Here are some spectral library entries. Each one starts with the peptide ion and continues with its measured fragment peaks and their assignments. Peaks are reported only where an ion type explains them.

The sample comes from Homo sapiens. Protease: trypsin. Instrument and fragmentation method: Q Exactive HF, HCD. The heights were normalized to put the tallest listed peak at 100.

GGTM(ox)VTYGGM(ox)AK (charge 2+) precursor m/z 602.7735
129.103	89	y1-H2O
130.087	38	y1-NH3
147.113	93	y1
198.088	31	b3-H2O
218.151	43	y2
345.124	40	b4-H2O
479.231	51	y5
642.297	51	y6
679.342	71	y7-CH4SO
743.340	100	y7
778.416	41	y8-CH4SO
842.410	54	y8
Chance of being right: 0.99